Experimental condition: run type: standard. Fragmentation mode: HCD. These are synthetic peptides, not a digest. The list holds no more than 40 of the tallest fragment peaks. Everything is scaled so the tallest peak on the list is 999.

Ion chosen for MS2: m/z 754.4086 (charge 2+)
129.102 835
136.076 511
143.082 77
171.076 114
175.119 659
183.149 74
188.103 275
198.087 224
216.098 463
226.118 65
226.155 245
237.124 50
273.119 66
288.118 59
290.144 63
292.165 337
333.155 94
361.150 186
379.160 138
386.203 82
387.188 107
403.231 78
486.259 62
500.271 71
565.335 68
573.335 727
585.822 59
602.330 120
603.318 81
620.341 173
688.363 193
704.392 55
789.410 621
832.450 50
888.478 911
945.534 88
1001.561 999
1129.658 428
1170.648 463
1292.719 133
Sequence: NTYKLVTDAVLDR
Confidence: 0.99
Close rivals: nothing close
Chemical formula: C66H110N18O22 | Mass error: -1.0 ppm | Backbone bonds with an ion: 10 of 12 | Order not shown by the fragments: N1-T2, A9-V10
Fragment matches:
m/z 175.119: y1
m/z 290.144: y2
m/z 403.231: y3
m/z 573.335: y5
m/z 688.363: y6
m/z 789.410: y7
m/z 888.478: y8
m/z 1001.561: y9
m/z 1129.658: y10
m/z 565.335: y10^2+
m/z 1292.719: y11
m/z 216.098: b2
m/z 379.160: b3
m/z 620.341: b5
m/z 273.119: y2-NH3
m/z 386.203: y3-NH3
m/z 198.087: b2-H2O
m/z 361.150: b3-H2O
m/z 602.330: b5-H2O
m/z 603.318: b5-NH3
m/z 188.103: a2
m/z 288.118: int(TDA)
m/z 292.165: int(YK)
m/z 387.188: int(VTDA)
m/z 136.076: immonium Y
Likely co-fragmented peptide: LPKPQLQLTLSDR, 2+, precursor 754.94. Ions: y6 704.392, y7 832.450, y8 945.534, y10 1170.648